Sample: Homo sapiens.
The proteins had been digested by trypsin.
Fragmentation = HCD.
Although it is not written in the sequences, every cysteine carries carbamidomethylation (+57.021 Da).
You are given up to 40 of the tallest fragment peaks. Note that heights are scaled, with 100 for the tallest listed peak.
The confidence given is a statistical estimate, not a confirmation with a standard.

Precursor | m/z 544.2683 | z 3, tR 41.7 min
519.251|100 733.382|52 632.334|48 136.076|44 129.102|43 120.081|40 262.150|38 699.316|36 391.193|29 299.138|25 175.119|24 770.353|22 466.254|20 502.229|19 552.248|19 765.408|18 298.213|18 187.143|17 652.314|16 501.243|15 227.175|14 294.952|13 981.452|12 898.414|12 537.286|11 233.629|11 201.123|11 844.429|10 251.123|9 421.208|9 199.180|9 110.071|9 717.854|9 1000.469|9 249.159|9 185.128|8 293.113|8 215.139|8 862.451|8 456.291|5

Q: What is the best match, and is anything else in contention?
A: KYEMFAQTLQQ(+0.98)SR (99%)

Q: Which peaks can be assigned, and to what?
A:
  175.119 y1 +R
  262.150 y2 +S
  391.193 y3 +Q(+0.98)
  519.251 y4 +Q
  632.334 y5 +L
  733.382 y6 +T
  421.208 b3 +KYE
  552.248 b4 +M
  699.316 b5 +F
  770.353 b6 +A
  898.414 b7 +Q
  501.243 y4-H2O
  502.229 y4-NH3
  251.123 y4-H2O++
  981.452 b8-H2O
  187.143 internal TL-CO
  215.139 internal TL
  293.113 internal YE
  120.081 immonium F
  136.076 immonium Y

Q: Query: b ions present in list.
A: b3, b4, b5, b6 and b7.